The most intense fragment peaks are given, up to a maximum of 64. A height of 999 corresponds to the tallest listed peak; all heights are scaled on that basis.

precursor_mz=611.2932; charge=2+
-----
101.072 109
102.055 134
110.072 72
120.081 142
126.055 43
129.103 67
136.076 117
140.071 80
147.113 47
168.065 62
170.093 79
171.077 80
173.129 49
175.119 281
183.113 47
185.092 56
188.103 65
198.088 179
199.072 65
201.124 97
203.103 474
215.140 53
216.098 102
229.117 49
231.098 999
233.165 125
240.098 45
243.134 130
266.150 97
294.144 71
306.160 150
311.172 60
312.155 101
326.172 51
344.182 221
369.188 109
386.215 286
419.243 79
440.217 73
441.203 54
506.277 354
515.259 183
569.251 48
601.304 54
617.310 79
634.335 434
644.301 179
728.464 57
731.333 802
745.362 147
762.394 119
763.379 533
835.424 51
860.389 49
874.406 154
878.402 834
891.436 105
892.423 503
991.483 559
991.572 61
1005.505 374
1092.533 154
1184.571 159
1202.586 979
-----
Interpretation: TELFSEEPNR
Match confidence: 99%
PTMs: none
Monoisotopic mass: 1220.5673 Da
Explained intensity: 45%
Cleavages seen: 7 of 9
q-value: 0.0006
From protein: PIH1 N-terminal domain-containing protein (Tb10.389.0670, Q388W0)
Neutral mass: 1220.572 Da
Order taken from the database: T1-E2, P8-N9
Ions assigned:
| m/z | ion |
|---|---|
| 231.098 | b_2 |
| 878.402 | y_7 |
| 731.333 | y_6 |
| 991.483 | y_8 |
| 203.103 | a_2 |
| 386.215 | y_3 |
| 175.119 | y_1 |
| 344.182 | b_3 |
| 515.259 | y_4 |
| 644.301 | y_5 |
| 120.081 | imm. F |
| 102.055 | imm. E |
| 243.134 | internal EL |
| 369.188 | y_3-NH3 |
| 215.140 | internal EL-CO |
| 326.172 | b_3-H2O |
| 860.389 | y_7-H2O |

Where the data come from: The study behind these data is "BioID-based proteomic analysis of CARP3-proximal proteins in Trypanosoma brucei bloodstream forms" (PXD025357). The sample was obtained from Trypanosoma brucei. Recorded for this sample: material: cells; time: bloodstream form. Proteins were proteolysed with trypsin. Mass spectrometer used: Q Exactive. These are deconvoluted peaks, so an ion of higher charge, the precursor included, can appear at its 1+ m/z.